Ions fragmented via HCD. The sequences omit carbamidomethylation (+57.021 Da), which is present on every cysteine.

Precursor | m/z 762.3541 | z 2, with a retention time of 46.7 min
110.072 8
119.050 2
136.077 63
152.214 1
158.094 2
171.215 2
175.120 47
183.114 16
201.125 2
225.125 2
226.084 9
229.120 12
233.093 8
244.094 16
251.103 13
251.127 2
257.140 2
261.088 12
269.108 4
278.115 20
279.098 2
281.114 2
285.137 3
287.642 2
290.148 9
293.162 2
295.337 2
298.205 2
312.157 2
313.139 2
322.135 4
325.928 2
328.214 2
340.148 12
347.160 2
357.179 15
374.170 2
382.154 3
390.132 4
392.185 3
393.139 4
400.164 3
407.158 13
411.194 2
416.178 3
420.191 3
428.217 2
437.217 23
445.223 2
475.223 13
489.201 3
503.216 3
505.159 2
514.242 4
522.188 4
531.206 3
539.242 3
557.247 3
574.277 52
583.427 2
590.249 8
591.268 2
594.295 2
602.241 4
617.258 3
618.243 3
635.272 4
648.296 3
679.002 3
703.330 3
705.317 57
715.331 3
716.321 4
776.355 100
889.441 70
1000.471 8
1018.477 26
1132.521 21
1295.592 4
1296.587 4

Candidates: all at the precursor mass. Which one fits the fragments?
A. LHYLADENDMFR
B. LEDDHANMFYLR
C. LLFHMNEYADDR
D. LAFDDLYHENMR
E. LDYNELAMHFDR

Option E. b and y ion matches: 2 for A, 1 for B, 2 for C, 2 for D and 15 for E.

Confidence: 0.99
Marked peaks: immonium H = 110.072 | immonium Y = 136.077 | y1-NH3 = 158.094 | y1 = 175.120 | a2 = 201.125 | internal-NE-H2O = 226.084 | b2 = 229.120 | internal-NE = 244.094 | internal-DY-CO = 251.103 | internal-HF-CO = 257.140 | internal-MH = 269.108 | internal-YN = 278.115 | internal-DY = 279.098 | internal-HF = 285.137 | y2 = 290.148 | internal-AMH = 340.148 | internal-NEL = 357.179 | b3-H2O = 374.170 | b3 = 392.185 | internal-HFD = 400.164 | internal-YNE = 407.158 | internal-MHF = 416.178 | y3-NH3 = 420.191 | internal-NELA = 428.217 | y3 = 437.217 | y7++ = 445.223 | b4-NH3 = 489.201 | internal-DYNE = 522.188 | internal-MHFD = 531.206 | y4-NH3 = 557.247 | y4 = 574.277 | b5-H2O = 617.258 | b5-NH3 = 618.243 | b5 = 635.272 | y10++ = 648.296 | y5 = 705.317 | y6 = 776.355 | y7 = 889.441 | y8-H2O = 1000.471 | y8 = 1018.477 | y9 = 1132.521 | y10 = 1295.592 | y10 iso1 = 1296.587